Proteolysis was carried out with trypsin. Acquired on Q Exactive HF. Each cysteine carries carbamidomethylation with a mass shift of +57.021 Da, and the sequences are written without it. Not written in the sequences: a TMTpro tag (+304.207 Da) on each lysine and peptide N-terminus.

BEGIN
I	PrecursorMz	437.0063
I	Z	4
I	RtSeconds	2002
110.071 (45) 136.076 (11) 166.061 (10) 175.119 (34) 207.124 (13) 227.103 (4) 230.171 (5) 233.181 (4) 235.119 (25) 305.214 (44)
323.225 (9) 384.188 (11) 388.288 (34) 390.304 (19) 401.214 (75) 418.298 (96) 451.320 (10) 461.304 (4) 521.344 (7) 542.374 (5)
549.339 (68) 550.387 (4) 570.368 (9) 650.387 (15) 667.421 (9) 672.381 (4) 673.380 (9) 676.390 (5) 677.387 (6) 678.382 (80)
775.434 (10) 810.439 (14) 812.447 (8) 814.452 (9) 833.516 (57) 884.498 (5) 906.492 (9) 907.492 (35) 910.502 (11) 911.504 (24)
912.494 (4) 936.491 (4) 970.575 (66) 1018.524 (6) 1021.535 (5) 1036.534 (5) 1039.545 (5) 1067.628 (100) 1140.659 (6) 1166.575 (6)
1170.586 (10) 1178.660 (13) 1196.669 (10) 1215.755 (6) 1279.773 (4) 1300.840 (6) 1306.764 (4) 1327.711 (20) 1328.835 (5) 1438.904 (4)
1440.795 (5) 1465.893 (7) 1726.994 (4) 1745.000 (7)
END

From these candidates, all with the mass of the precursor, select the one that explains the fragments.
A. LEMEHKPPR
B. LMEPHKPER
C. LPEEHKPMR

(B)
In terms of matched b and y ions, the counts are 5 for A, 12 for B and 4 for C.

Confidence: 0.99
Peaks accounted for: 175.119: y1 | 401.214: y3 | 833.516: y4 | 970.575: y5 | 1067.628: y6 | 1196.669: y7 | 1327.711: y8 | 418.298: b1 | 549.339: b2 | 678.382: b3 | 775.434: b4 | 912.494: b5 | 384.188: y3-NH3 | 1178.660: y7-H2O | 390.304: a1 | 521.344: a2 | 650.387: a3 | 884.498: a5 | 1745.000: prec | 207.124: int PH-CO | 227.103: int EP | 235.119: int PH | 542.374: int HK-CO | 570.368: int HK | 667.421: int PHK | 110.071: immonium H | 305.214: tag ion